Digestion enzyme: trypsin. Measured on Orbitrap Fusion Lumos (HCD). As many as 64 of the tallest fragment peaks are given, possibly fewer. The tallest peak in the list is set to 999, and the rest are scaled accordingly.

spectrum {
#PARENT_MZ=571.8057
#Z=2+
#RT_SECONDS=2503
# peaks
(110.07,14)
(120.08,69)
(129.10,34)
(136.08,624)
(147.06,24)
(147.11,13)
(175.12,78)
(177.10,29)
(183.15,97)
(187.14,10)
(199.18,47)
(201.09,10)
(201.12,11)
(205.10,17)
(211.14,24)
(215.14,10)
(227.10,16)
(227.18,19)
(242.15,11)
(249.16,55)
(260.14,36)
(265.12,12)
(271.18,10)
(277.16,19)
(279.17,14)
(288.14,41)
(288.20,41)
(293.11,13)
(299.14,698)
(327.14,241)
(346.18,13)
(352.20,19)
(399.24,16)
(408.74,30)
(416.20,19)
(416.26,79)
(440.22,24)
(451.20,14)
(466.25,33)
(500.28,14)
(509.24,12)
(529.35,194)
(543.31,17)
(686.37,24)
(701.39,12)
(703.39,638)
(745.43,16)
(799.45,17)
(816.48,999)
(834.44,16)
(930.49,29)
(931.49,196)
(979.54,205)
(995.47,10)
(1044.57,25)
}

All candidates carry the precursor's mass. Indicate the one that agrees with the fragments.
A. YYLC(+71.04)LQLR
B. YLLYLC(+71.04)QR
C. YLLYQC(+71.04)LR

Choice A, YYLC(+71.04)LQLR.

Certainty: high
Peak labels:
ion	m/z
immonium Y	136.08
y1	175.12
int(LQ)	242.15
int(YL-CO)	249.16
int(LC(+71.04)-CO)	260.14
y2-NH3	271.18
int(YL)	277.16
int(LC(+71.04))	288.14
y2	288.20
a2	299.14
b2	327.14
y5 2+	352.20
y3-NH3	399.24
y6 2+	408.74
int(C(+71.04)LQ)	416.20
y3	416.26
b3	440.22
int(YLC(+71.04))	451.20
y4	529.35
y5-NH3	686.37
y5	703.39
y6-NH3	799.45
y6	816.48
y7	979.54